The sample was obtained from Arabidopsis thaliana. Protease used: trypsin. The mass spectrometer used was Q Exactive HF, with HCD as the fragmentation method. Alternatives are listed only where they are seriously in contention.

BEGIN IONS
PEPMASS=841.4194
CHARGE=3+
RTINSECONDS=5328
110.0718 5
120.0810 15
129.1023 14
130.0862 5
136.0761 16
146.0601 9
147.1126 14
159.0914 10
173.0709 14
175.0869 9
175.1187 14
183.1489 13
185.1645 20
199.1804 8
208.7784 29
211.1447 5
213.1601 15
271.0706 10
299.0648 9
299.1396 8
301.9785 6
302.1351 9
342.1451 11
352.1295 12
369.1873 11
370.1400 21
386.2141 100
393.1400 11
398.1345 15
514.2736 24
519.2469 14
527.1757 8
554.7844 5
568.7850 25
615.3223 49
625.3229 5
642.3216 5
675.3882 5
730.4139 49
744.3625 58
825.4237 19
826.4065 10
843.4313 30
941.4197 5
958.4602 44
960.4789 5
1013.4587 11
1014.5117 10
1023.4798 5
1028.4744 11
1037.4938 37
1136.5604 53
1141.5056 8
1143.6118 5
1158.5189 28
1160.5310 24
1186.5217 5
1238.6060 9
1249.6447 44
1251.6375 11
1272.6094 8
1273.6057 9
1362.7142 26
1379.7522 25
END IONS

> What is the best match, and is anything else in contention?
IVATHTDSPDVLIW[Oxidation]DVETQPNR, probability 90%

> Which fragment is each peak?
y1 (175.1187); y3 (386.2141); y4 (514.2736); y5 (615.3223); y6 (744.3625); y7 (843.4313); y8 (958.4602); y9 (1160.5310); y10 (1273.6057); b2 (213.1601); b10 (1037.4938); b10^2 (519.2469); b11 (1136.5604); b11^2 (568.7850); b12 (1249.6447); b12^2 (625.3229); b13 (1362.7142); y3-NH3 (369.1873); y7-NH3 (826.4065); a2 (185.1645); immonium H (110.0718); immonium W (159.0914)

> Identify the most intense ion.
Assignment for m/z 386.2141: y3, i.e. the last 3 residues (PNR), charge 1+.

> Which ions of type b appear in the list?
b2, b10, b11, b12 and b13.